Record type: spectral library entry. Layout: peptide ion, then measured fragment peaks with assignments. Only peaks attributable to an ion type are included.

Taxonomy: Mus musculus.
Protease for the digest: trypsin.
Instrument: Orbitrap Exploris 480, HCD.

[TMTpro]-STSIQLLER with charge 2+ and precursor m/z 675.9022
101.072; 12% = imm(Q)
112.088; 13% = imm(R-NH3)
158.093; 12% = y1-NH3
175.120; 100% = y1
287.136; 9% = y2-NH3
305.215; 24% = cleaved tag
392.247; 10% = b1
400.220; 12% = y3-NH3
417.247; 10% = y3
530.331; 9% = y4
562.318; 9% = b3-H2O
580.328; 35% = b3
658.389; 9% = y5
693.413; 31% = b4
821.472; 43% = b5
858.507; 15% = y7
934.555; 12% = b6
959.556; 12% = y8
ID confidence: 99%

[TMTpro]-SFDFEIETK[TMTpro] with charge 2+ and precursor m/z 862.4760
120.081; 9% = imm(F)
305.215; 30% = cleaved tag
392.146; 6% = DFE internal
392.247; 35% = b1
451.321; 42% = y1
511.323; 8% = a2
539.216; 6% = FDFE internal
539.318; 12% = b2
552.370; 46% = y2
654.345; 100% = b3
663.402; 9% = y3-H2O
681.414; 49% = y3
773.419; 11% = a4
794.498; 22% = y4
801.415; 32% = b4
902.462; 24% = a5
923.542; 9% = y5
930.458; 91% = b5
1015.546; 8% = a6
1043.543; 31% = b6
1070.609; 18% = y6
1144.590; 6% = a7
1172.585; 30% = b7
1273.629; 8% = b8
1332.703; 7% = y8
ID confidence: 99%

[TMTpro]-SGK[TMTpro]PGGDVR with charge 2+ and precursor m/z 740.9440
158.093; 2% = y1-NH3
175.120; 16% = y1
257.162; 4% = y2-NH3
274.188; 100% = y2
305.215; 4% = cleaved tag
392.247; 3% = b1
600.313; 11% = y6
604.353; 4% = b7^2+
731.938; 2% = p-H2O^2+
732.431; 7% = p-NH3^2+
853.579; 4% = a3
881.575; 9% = b3
1089.639; 2% = y8
1207.699; 19% = b7
ID confidence: 99%

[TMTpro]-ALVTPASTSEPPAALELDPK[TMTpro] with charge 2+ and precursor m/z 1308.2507
266.151; 3% = PPA internal
305.215; 7% = cleaved tag
337.188; 5% = PPAA internal
348.257; 4% = a1
376.252; 23% = b1
450.272; 4% = PPAAL internal
451.321; 8% = y1
461.342; 3% = a2
489.337; 29% = b2
548.375; 100% = y2
560.411; 5% = a3
579.316; 7% = PPAALE internal
588.406; 34% = b3
661.459; 2% = a4
663.402; 6% = y3
671.444; 4% = b4-H2O
677.901; 4% = y10^2+
689.454; 33% = b4
776.487; 3% = y4
857.545; 5% = b6
905.529; 3% = y5
944.577; 3% = b7
1018.614; 2% = y6
1045.626; 2% = b8
1089.651; 2% = y7
1132.658; 2% = b9
1243.691; 4% = b10-H2O
1261.700; 9% = b10
1354.794; 10% = y10
ID confidence: 99%

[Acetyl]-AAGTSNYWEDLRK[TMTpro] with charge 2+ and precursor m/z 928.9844
185.093; 67% = b2
242.114; 79% = b3
305.215; 46% = cleaved tag
325.151; 35% = b4-H2O
343.162; 57% = b4
412.184; 35% = b5-H2O
451.321; 94% = y1
526.228; 21% = b6-H2O
657.365; 20% = y7^2+
703.483; 24% = y3-NH3
707.303; 55% = b7
720.508; 100% = y3
818.508; 20% = y4-NH3
835.536; 24% = y4
964.578; 28% = y5
1150.659; 62% = y6
1313.722; 26% = y7
1406.638; 32% = b12
1427.762; 27% = y8
1514.798; 39% = y9
ID confidence: 99%